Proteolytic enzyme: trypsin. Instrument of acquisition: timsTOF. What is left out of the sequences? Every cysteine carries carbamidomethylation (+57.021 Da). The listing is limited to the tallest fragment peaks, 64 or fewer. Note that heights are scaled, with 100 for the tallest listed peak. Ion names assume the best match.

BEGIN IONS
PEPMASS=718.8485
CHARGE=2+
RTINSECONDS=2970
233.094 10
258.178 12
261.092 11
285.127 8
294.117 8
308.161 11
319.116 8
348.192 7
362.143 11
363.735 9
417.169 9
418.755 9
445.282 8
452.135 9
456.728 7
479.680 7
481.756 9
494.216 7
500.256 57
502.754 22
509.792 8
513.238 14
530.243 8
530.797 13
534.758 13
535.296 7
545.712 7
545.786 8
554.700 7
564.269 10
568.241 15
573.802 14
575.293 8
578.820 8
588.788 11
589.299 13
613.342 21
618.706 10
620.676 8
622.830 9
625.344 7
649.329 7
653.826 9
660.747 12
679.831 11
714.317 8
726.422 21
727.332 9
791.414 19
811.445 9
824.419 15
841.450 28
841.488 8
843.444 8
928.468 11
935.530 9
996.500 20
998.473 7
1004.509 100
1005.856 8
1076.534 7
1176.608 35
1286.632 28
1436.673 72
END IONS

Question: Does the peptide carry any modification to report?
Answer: No.

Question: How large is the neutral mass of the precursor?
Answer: 1435.682 Da, obtained as 2 × (m/z − 1.00728).

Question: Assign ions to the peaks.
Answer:
mz,ion
500.256,y4
613.342,y5
726.422,y6
841.450,y7
1004.509,y8
502.754,y8^2+
1176.608,y10
261.092,b2
362.143,b3
824.419,y7-17
233.094,a2
1436.673,prec

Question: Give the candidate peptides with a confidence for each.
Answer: {"METAYDLISHTR": "confident"}

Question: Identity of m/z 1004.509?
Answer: mz=1004.509; ion=y8; description=the last 8 residues (YDLISHTR), charge 1+

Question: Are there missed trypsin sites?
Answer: Zero.

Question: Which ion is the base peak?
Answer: Identity of m/z 1004.509: y8 - the last 8 residues (YDLISHTR), charge 1+.

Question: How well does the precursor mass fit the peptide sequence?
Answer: Using the theoretical m/z of 718.8456, one obtains an error of +4.1 ppm.